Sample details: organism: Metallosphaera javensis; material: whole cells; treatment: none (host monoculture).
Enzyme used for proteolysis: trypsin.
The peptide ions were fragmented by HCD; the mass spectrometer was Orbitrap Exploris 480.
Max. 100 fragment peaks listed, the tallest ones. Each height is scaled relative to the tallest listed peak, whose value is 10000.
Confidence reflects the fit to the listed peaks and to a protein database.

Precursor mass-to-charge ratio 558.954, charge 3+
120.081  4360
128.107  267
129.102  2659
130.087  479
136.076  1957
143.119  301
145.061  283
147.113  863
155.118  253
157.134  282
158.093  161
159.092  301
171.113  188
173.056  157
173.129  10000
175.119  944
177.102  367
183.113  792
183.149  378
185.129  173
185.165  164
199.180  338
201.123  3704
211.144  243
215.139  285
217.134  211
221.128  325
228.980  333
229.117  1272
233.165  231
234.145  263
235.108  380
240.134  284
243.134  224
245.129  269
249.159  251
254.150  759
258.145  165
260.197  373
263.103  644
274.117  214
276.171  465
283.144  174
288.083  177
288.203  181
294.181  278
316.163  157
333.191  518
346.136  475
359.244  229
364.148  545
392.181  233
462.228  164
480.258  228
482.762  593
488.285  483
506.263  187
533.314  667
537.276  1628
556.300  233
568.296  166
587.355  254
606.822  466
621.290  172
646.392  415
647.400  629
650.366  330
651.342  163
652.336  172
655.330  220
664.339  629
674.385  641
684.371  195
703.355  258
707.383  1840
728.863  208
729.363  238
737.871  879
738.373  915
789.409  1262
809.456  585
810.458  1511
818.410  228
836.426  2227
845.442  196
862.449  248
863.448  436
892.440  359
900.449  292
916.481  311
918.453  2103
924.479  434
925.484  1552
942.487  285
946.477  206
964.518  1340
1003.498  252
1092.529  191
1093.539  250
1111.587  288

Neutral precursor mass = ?
M = (m/z − 1.00728) × 3 = 1673.840 Da.

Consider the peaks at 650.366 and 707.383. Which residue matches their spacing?
Measured gap 57.017 versus residue mass 57.021: a match to glycine (G).

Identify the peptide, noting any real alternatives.
SLFDTFKEGIGFSAR
Certainty: 0.99

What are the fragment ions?
175.119 (y1 +R); 333.191 (y3 +SA); 480.258 (y4 +F); 537.276 (y5 +G); 650.366 (y6 +I); 707.383 (y7 +G); 836.426 (y8 +E); 964.518 (y9 +K); 482.762 (y9++); 1111.587 (y10 +F); 556.300 (y10++); 606.822 (y11++ +T); 664.339 (y12++ +D); 737.871 (y13++ +F); 201.123 (b2 +SL); 158.093 (y1-NH3); 316.163 (y3-NH3); 818.410 (y8-H2O); 655.330 (y12-H2O++); 728.863 (y13-H2O++); 729.363 (y13-NH3++); 183.113 (b2-H2O); 173.129 (a2); 143.119 (int(GI-CO)); 171.113 (int(GI)); 235.108 (int(FS)); 240.134 (int(KE-H2O)); 258.145 (int(KE)); 263.103 (int(FD)); 276.171 (int(FK)); 364.148 (int(FDT)); 506.263 (int(TFKE)); 120.081 (imm. F); 738.373 (y13++ isotope)

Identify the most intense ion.
The signal at m/z 173.129 corresponds to a2, namely the first 2 residues (SL), charge 1+, minus CO.